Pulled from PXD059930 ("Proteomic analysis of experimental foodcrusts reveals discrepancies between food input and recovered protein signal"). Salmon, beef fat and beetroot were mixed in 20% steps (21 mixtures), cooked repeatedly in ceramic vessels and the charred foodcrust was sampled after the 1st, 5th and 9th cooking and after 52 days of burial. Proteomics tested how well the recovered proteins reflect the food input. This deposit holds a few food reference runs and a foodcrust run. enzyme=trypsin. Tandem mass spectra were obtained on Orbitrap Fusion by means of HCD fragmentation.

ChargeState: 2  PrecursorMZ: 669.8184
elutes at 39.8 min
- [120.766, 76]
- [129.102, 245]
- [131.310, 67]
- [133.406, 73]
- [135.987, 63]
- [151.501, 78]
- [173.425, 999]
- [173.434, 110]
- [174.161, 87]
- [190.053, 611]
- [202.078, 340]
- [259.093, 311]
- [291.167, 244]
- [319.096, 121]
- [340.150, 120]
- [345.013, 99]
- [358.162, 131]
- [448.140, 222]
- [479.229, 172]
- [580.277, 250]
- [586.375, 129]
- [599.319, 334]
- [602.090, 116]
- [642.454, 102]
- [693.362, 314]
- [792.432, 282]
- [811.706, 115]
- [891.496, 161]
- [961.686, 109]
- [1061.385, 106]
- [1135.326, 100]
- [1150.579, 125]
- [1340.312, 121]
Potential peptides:
- [Acetyl]-M[Oxidation]EEVVITGMSGK [high, 99%]
Intensity explained: 44%
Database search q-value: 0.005
Protein: Fatty acid synthase (FASN, Q71SP7)
Neutral mass: 1337.622 Da
Residues the ladder does not order: G8-M9, S10-K12
Identified fragments: 129.102 is y1-18 | 190.053 is b1 | 291.167 is y3 | 319.096 is b2 | 340.150 is int EEV-18 | 358.162 is int EEV | 448.140 is b3 | 479.229 is y5 | 580.277 is y6 | 693.362 is y7 | 792.432 is y8 | 891.496 is y9